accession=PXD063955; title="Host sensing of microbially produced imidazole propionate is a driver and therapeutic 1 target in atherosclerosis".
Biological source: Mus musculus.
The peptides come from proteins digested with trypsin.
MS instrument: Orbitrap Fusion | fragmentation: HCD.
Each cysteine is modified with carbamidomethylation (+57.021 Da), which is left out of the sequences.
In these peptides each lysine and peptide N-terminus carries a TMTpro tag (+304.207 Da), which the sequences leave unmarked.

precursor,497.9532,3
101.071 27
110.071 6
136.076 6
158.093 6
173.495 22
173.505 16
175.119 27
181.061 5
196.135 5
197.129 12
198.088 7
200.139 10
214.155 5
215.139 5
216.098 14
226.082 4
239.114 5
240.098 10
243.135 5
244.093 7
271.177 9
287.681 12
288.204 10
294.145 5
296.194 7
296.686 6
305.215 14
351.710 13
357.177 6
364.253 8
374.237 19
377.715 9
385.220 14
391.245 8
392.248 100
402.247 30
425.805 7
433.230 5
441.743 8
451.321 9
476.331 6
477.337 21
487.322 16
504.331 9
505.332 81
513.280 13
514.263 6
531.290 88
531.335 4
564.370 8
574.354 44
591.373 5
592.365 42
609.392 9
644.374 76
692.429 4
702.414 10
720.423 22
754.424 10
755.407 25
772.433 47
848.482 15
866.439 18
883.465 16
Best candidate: SLSQQIENIR
Match confidence: very strong, 99%
Molecular formula: C57[13C]7H111N17[15N]2O21
Monoisotopic mass: 1490.8377 Da
Precursor error: +0.0 ppm
Share of listed intensity explained: 78%
Bond coverage: 9 of 9
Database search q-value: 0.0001
Taxon: Mus musculus
Residues whose order the peaks leave open: none
Identified fragments:
| m/z | ion |
|---|---|
| 392.248 | b1 |
| 531.290 | y4 |
| 505.332 | b2 |
| 644.374 | y5 |
| 772.433 | y6 |
| 574.354 | b3-H2O |
| 592.365 | b3 |
| 402.247 | y3 |
| 101.071 | immonium Q |
| 175.119 | y1 |
| 755.407 | y6-NH3 |
| 720.423 | b4 |
| 477.337 | a2 |
| 883.465 | y7-NH3 |
| 487.322 | b2-H2O |
| 848.482 | b5 |
| 305.215 | cleaved tag |
| 216.098 | int(SQ) |
| 385.220 | y3-NH3 |
| 513.280 | y4-H2O |
| 754.424 | y6-H2O |
| 702.414 | b4-H2O |
| 288.204 | y2 |
| 271.177 | y2-NH3 |
| 377.715 | y6-H2O^2 |
| 564.370 | a3 |
| 364.253 | a1 |
| 441.743 | y7-H2O^2 |
| 198.088 | int(SQ-H2O) |
| 244.093 | int(EN) |
| 357.177 | int(IEN) |
| 158.093 | y1-NH3 |
| 514.263 | y4-NH3 |
| 243.135 | int(IE) |
| 215.139 | int(IE-CO) |
| 226.082 | int(EN-H2O) |
| 692.429 | a4 |